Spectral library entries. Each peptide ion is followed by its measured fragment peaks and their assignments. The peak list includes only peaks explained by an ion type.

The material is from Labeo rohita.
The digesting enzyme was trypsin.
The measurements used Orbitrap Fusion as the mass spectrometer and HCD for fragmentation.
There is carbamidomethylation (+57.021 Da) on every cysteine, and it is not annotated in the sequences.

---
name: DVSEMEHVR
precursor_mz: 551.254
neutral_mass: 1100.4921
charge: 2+
x: [102.054, 110.070, 175.118, 187.107, 189.085, 215.101, 217.081, 274.187, 284.122, 336.167, 411.246, 413.163, 444.204, 540.289, 671.328, 800.368, 870.378, 887.401]
I: [5, 11, 23, 100, 7, 19, 8, 6, 5, 4, 12, 4, 22, 13, 26, 15, 7, 70]
label: ["imm. E", "imm. H", "y1", "a2", "internal SE-CO", "b2", "internal SE", "y2", "b3-H2O", "y5 2+", "y3", "b4-H2O", "y7 2+", "y4", "y5", "y6", "y7-NH3", "y7"]
Est. probability: 0.99

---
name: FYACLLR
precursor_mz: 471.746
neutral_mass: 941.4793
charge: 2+
x: [120.080, 136.074, 158.090, 175.117, 199.179, 227.172, 232.073, 283.142, 288.200, 311.136, 345.154, 401.285, 561.313, 632.350, 795.409]
I: [100, 63, 4, 22, 10, 6, 6, 50, 4, 8, 6, 6, 19, 86, 32]
label: ["imm. F", "imm. Y", "y1-NH3", "y1", "internal LL-CO", "internal LL", "internal AC", "a2", "y2", "b2", "internal ACL", "y3", "y4", "y5", "y6"]
Est. probability: 0.99

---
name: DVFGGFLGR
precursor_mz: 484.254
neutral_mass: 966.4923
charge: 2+
x: [120.079, 175.117, 187.106, 215.101, 549.312, 606.331, 753.400]
I: [75, 12, 100, 14, 20, 80, 69]
label: ["imm. F", "y1", "a2", "b2", "y5", "y6", "y7"]
Est. probability: 0.99

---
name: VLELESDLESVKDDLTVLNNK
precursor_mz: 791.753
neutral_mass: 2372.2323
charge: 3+
x: [102.054, 129.101, 147.112, 185.163, 187.141, 213.158, 215.137, 243.132, 244.129, 261.153, 332.107, 342.199, 372.173, 375.195, 488.278, 587.349, 688.392, 785.421, 794.421, 801.476, 895.453, 916.509, 950.978, 951.474, 959.975, 960.475, 1016.515, 1031.523, 1072.027, 1072.526, 1081.031, 1081.535, 1137.582, 1241.655]
I: [7, 13, 10, 100, 7, 65, 22, 23, 6, 13, 6, 29, 8, 13, 18, 8, 10, 6, 7, 6, 25, 6, 7, 9, 20, 27, 29, 12, 11, 21, 40, 60, 9, 9]
label: ["imm. E", "y1-H2O", "y1", "a2", "internal LT-CO", "b2", "internal LT", "internal LE", "y2-NH3", "y2", "internal ESD", "b3", "internal ELE", "y3", "y4", "y5", "y6", "y14-H2O 2+", "y14 2+", "y7", "y16 2+", "y8", "y17-H2O 2+", "y17-H2O 2+ isotope", "y17 2+", "y17 2+ isotope", "y18 2+", "y9", "y19-H2O 2+", "y19-NH3 2+", "y19 2+", "y19 2+ isotope", "y20 2+", "y11-NH3"]
Est. probability: 0.99

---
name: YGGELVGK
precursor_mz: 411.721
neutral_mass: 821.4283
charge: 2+
x: [102.054, 129.101, 130.085, 136.074, 147.111, 186.122, 193.095, 204.132, 215.137, 221.090, 243.133, 244.091, 300.152, 303.200, 357.174, 416.284, 602.343, 659.360]
I: [3, 13, 6, 100, 8, 4, 3, 25, 6, 3, 2, 7, 3, 7, 7, 3, 4, 16]
label: ["imm. E", "y1-H2O", "y1-NH3", "imm. Y", "y1", "y2-H2O", "a2", "y2", "internal EL-CO", "b2", "internal EL", "internal GGE", "internal GEL", "y3", "internal GGEL", "y4", "y6", "y7"]
Est. probability: 0.99